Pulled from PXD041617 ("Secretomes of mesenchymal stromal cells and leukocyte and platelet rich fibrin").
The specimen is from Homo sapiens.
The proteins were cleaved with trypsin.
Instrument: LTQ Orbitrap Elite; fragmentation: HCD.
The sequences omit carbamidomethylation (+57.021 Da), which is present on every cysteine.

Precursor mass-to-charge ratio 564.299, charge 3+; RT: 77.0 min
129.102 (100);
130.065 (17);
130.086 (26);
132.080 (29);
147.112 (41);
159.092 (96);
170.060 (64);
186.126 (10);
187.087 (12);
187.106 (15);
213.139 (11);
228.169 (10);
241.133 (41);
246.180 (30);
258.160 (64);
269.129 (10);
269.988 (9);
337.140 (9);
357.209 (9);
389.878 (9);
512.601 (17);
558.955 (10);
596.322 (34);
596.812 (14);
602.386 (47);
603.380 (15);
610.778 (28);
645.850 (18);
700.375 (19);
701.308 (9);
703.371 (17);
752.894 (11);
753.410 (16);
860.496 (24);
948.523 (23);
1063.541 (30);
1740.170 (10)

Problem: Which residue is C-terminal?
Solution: Residue: lysine (K).

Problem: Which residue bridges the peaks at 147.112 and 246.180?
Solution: The step is 99.068; valine (V) has residue mass 99.068 and matches it.

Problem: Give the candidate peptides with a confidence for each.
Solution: WVDVKDSCVGSLVVK
Posterior probability: 99%
Other possibilities: none

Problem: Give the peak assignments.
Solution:
m/z 129.102: y1-H2O
m/z 130.086: y1-NH3
m/z 147.112: y1
m/z 159.092: W immonium
m/z 228.169: y2-H2O
m/z 246.180: y2
m/z 258.160: a2
m/z 357.209: VGSL internal
m/z 596.322: y11++
m/z 602.386: y6
m/z 645.850: y12++
m/z 703.371: y13++
m/z 948.523: y9
m/z 1063.541: y10

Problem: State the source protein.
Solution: Complement C3 (C3, P01024), residues 552 to 566.